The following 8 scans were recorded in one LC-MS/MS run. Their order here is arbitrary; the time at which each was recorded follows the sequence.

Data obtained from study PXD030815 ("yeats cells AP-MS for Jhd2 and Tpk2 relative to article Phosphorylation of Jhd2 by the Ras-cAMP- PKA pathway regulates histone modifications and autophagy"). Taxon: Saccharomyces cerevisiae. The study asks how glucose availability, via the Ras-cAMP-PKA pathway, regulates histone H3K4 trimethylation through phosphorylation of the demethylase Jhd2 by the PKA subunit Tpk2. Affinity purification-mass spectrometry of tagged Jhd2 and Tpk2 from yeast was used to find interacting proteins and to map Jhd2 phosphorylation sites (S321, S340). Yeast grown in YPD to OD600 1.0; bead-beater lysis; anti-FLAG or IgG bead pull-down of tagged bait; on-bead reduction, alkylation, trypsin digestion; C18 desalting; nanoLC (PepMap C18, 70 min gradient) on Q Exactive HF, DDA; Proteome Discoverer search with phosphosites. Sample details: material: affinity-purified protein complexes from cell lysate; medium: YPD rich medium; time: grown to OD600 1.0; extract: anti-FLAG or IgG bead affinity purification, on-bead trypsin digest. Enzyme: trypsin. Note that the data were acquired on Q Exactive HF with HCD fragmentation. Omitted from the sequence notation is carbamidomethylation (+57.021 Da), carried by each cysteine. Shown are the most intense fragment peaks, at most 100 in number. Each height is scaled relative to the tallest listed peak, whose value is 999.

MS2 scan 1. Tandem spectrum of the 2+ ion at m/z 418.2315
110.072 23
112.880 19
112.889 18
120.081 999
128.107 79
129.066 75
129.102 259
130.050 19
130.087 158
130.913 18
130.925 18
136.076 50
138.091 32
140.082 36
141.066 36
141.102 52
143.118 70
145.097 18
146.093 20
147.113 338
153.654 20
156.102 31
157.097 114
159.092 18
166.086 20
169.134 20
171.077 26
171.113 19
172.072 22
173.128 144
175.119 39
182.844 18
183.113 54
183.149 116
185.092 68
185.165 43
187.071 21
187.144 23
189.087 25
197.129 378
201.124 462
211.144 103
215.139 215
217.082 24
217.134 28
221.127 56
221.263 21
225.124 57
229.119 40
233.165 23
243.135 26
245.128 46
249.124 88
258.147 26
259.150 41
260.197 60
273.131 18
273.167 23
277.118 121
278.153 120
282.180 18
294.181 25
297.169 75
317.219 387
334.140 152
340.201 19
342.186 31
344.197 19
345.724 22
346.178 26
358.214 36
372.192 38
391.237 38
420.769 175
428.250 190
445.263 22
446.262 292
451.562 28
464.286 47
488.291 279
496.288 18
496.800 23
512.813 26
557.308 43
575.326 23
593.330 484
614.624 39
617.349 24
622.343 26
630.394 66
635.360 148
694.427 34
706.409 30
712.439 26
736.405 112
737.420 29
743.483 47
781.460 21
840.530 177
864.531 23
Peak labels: 120.081 (immonium F) | 129.102 (y(1)-18) | 130.087 (y(1)-17) | 147.113 (y(1)) | 215.139 (a(2)) | 225.124 (b(2)-18) | 243.135 (b(2)) | 260.197 (y(2)) | 297.169 (y(5)^2) | 317.219 (y(3)) | 334.140 (int(FEG)) | 372.192 (b(3)-18) | 428.250 (y(4)-18) | 446.262 (y(4)) | 593.330 (y(5)) | 706.409 (y(6))
Proposed sequence: ELFEGLK
Reliability: 0.99
RT (min): 22.1

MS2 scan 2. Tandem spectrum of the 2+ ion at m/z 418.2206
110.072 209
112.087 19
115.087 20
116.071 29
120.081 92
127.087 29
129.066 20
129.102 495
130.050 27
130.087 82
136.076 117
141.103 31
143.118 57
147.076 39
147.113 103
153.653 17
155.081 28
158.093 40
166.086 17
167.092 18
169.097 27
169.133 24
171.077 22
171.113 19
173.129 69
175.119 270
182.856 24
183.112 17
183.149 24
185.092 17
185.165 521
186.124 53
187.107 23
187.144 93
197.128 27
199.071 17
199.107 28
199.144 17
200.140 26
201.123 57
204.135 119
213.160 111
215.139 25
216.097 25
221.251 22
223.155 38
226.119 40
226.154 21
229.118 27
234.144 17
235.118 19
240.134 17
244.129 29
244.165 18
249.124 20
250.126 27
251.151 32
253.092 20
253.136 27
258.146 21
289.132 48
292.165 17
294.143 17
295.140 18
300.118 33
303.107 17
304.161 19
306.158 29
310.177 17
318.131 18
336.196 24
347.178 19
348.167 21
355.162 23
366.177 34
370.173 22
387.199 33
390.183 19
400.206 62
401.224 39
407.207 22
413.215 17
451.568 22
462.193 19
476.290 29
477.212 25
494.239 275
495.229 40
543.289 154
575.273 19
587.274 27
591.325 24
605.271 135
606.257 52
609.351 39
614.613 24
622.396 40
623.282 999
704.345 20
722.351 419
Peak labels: 112.087 (immonium R-17) | 158.093 (y(1)-17) | 175.119 (y(1)) | 185.165 (a(2)) | 201.123 (int(VE-28)) | 213.160 (b(2)) | 229.118 (int(VE)) | 289.132 (y(2)-17) | 300.118 (int(EST-18)) | 306.158 (y(2)) | 318.131 (int(EST)) | 390.183 (y(3)-17) | 407.207 (y(3)) | 477.212 (y(4)-17) | 494.239 (y(4)) | 605.271 (y(5)-18) | 606.257 (y(5)-17) | 623.282 (y(5)) | 704.345 (y(6)-18) | 722.351 (y(6))
Proposed sequence: IVESTMR
Reliability: 0.99
RT (min): 6.9

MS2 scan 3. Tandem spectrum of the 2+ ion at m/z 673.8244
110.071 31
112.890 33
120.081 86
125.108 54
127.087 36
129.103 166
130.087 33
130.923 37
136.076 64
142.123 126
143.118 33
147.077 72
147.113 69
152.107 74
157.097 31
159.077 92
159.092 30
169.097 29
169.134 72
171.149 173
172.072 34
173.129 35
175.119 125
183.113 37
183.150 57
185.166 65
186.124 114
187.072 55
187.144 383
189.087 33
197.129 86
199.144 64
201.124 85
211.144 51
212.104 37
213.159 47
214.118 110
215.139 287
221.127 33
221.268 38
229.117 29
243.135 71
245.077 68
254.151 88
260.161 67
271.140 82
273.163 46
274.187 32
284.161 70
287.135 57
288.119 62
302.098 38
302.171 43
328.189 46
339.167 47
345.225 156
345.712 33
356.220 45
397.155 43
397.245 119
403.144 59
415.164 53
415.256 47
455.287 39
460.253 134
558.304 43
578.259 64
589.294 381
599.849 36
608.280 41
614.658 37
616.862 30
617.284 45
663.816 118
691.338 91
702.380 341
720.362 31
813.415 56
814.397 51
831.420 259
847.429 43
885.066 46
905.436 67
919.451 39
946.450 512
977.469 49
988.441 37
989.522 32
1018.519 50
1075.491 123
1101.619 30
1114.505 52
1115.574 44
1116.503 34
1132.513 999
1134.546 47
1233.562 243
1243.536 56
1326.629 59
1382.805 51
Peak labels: 159.077 (int(TG)) | 175.119 (y(1)) | 187.072 (int(GE)) | 187.144 (a(2)) | 197.129 (b(2)-18) | 215.139 (b(2)) | 243.135 (int(EI)) | 245.077 (int(ED)) | 254.151 (b(3)-18) | 274.187 (y(2)) | 288.119 (int(TGE)) | 302.098 (int(GED)) | 345.225 (y(3)) | 403.144 (int(TGED)) | 460.253 (y(4)) | 589.294 (y(5)) | 608.280 (y(11)-18^2) | 617.284 (y(11)^2) | 702.380 (y(6)) | 813.415 (y(7)-18) | 814.397 (y(7)-17) | 831.420 (y(7)) | 946.450 (y(8)) | 1075.491 (y(9)) | 1114.505 (y(10)-18) | 1132.513 (y(10)) | 1233.562 (y(11))
Proposed sequence: LTGEDEIEDAVR
Reliability: 0.99
RT (min): 25.6

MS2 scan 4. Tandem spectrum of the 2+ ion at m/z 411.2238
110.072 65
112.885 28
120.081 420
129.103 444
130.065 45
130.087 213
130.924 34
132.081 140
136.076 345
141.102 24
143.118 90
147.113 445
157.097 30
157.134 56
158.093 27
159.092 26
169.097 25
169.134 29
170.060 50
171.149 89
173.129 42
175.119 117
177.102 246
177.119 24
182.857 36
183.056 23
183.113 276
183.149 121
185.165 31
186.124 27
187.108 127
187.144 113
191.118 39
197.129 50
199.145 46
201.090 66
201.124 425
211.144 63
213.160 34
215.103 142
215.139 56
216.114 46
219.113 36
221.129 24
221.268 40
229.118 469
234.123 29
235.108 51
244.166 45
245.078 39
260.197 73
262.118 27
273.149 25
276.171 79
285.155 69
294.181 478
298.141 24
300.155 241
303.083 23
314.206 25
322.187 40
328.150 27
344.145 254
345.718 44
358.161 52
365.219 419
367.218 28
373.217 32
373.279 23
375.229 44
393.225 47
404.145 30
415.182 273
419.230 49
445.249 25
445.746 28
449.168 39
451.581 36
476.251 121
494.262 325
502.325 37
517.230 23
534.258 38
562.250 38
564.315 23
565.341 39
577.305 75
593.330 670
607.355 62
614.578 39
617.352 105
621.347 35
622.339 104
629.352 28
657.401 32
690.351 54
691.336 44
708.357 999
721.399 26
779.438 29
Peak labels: 120.081 (immonium F) | 129.103 (y(1)-18) | 130.087 (y(1)-17) | 147.113 (y(1)) | 187.108 (int(DV-28)) | 191.118 (int(AF-28)) | 201.124 (a(2)) | 215.103 (int(DV)) | 219.113 (int(AF)) | 229.118 (b(2)) | 276.171 (y(2)-18) | 294.181 (y(2)) | 300.155 (int(VEA)) | 344.145 (int(DVE)) | 365.219 (y(3)) | 415.182 (int(DVEA)) | 476.251 (y(4)-18) | 494.262 (y(4)) | 593.330 (y(5)) | 690.351 (y(6)-18) | 691.336 (y(6)-17) | 708.357 (y(6))
Proposed sequence: LDVEAFK
Reliability: 0.99
RT (min): 19.0

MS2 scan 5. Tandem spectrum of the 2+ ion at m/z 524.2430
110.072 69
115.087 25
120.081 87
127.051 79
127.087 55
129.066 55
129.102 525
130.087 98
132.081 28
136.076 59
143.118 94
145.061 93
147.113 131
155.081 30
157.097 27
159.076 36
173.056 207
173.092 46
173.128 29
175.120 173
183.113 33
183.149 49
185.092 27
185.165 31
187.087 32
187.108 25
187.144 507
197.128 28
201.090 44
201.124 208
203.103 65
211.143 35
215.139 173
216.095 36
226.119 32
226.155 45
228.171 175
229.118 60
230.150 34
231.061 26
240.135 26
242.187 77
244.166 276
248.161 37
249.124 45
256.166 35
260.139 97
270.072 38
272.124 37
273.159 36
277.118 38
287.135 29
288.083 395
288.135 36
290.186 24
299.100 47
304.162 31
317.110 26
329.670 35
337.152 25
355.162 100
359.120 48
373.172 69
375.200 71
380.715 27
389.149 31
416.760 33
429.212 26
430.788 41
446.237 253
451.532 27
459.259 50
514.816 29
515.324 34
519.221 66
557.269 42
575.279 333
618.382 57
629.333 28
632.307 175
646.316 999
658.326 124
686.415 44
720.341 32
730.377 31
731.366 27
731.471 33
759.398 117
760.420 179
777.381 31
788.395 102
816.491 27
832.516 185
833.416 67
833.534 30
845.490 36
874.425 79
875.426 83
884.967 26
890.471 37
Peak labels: 129.102 (y(1)-18) | 130.087 (y(1)-17) | 145.061 (a(2)) | 147.113 (y(1)) | 173.056 (b(2)) | 226.155 (y(2)-18) | 244.166 (y(2)) | 299.100 (b(4)-18) | 317.110 (b(4)) | 429.212 (y(8)-18^2) | 519.221 (y(4)) | 632.307 (y(5)) | 731.366 (y(6)) | 788.395 (y(7)) | 875.426 (y(8))
Proposed sequence: DGSGVLCDPK
Reliability: 0.99
RT (min): 10.1

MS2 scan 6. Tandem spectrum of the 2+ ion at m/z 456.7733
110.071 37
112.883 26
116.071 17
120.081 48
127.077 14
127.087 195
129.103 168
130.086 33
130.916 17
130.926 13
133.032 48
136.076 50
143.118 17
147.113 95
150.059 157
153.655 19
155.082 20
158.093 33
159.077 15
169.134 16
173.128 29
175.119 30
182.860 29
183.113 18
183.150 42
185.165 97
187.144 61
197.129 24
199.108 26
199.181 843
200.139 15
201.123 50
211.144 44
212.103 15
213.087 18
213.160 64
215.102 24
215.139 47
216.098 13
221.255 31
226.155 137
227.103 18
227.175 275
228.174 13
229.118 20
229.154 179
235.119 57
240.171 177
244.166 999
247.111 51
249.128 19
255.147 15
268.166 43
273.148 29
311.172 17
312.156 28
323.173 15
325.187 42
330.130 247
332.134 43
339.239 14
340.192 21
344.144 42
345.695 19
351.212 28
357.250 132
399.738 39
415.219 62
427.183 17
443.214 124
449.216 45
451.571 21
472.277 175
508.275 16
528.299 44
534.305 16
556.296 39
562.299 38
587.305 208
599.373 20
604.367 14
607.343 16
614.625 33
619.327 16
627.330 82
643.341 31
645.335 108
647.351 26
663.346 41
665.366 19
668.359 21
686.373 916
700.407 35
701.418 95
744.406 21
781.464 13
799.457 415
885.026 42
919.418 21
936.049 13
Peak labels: 129.103 (y(1)-18) | 130.086 (y(1)-17) | 147.113 (y(1)) | 183.150 (int(LP-28)) | 185.165 (int(LV-28)) | 199.181 (a(2)) | 201.123 (int(DL-28)) | 211.144 (int(LP)) | 213.160 (int(LV)) | 215.102 (int(VD)) | 226.155 (y(2)-18) | 227.175 (b(2)) | 229.118 (int(DL)) | 244.166 (y(2)) | 330.130 (int(VDD)) | 339.239 (y(3)-18) | 344.144 (int(DDL)) | 357.250 (y(3)) | 443.214 (int(LVDD)) | 472.277 (y(4)) | 528.299 (a(5)) | 556.296 (b(5)) | 587.305 (y(5)) | 668.359 (y(6)-18) | 686.373 (y(6)) | 799.457 (y(7))
Proposed sequence: ILVDDLPK
Reliability: 0.99
RT (min): 22.1

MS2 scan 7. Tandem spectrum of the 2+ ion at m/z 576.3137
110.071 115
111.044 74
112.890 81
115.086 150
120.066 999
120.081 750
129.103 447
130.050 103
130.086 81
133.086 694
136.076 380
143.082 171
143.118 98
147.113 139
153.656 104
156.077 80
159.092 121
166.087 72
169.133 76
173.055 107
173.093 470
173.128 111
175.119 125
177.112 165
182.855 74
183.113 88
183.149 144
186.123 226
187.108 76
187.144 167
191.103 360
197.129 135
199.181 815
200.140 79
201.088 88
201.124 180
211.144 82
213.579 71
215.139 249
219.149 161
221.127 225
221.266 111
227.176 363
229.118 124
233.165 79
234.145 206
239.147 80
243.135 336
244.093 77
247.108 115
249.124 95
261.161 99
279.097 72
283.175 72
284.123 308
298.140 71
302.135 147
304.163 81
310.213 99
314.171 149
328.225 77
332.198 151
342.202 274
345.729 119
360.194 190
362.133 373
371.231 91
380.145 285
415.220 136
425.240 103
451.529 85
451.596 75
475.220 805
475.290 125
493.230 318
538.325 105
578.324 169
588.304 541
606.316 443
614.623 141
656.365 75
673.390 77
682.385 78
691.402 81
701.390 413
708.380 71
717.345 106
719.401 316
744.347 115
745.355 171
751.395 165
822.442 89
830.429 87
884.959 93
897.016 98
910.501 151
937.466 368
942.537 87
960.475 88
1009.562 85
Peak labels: 120.066 (y(1)) | 136.076 (immonium Y) | 173.093 (y(2)-18) | 191.103 (y(2)) | 199.181 (a(2)) | 227.176 (b(2)) | 302.135 (y(3)-18) | 310.213 (int(TII-18)) | 314.171 (int(IEA)) | 328.225 (int(TII)) | 342.202 (b(3)) | 362.133 (int(DYT-18)) | 380.145 (int(DYT)) | 415.220 (y(4)-18) | 493.230 (int(LDYT)) | 588.304 (b(5)-18) | 606.316 (b(5)) | 691.402 (a(6)) | 701.390 (b(6)-18) | 719.401 (b(6))
Proposed sequence: ILDYTIIEAT
Reliability: 0.99
RT (min): 46.1

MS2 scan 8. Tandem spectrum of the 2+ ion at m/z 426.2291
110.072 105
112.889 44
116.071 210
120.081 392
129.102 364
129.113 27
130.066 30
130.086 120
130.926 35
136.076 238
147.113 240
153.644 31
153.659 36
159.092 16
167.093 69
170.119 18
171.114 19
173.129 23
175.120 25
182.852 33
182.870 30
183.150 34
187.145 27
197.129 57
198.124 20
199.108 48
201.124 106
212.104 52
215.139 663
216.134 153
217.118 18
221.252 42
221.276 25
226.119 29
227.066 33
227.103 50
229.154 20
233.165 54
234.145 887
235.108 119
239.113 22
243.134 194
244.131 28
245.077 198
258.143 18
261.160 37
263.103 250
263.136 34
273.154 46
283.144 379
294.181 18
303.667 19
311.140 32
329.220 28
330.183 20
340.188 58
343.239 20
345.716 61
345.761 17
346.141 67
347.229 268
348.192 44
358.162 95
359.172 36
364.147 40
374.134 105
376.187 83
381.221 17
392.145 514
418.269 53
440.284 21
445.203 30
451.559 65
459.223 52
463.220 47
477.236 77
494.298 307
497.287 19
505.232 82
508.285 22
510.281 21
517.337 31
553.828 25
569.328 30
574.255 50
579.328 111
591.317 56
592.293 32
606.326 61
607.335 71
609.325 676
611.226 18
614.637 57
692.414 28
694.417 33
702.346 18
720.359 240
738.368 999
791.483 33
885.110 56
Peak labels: 120.081 (immonium F) | 129.102 (y(1)-18) | 130.086 (y(1)-17) | 147.113 (y(1)) | 173.129 (int(IS-28)) | 201.124 (int(IS)) | 215.139 (a(2)) | 216.134 (y(2)-18) | 217.118 (y(2)-17) | 227.066 (int(ED-18)) | 233.165 (int(FI-28)) | 234.145 (y(2)) | 235.108 (int(DF-28)) | 243.134 (b(2)) | 245.077 (int(ED)) | 261.160 (int(FI)) | 263.103 (int(DF)) | 329.220 (y(3)-18) | 330.183 (int(FIS-18)) | 347.229 (y(3)) | 348.192 (int(FIS)) | 358.162 (b(3)) | 374.134 (int(EDF-18)) | 376.187 (int(DFI)) | 392.145 (int(EDF)) | 463.220 (int(DFIS)) | 477.236 (a(4)) | 494.298 (y(4)) | 505.232 (b(4)) | 591.317 (y(5)-18) | 592.293 (y(5)-17) | 609.325 (y(5)) | 720.359 (y(6)-18) | 738.368 (y(6))
Proposed sequence: IEDFISK
Reliability: 0.99
RT (min): 14.6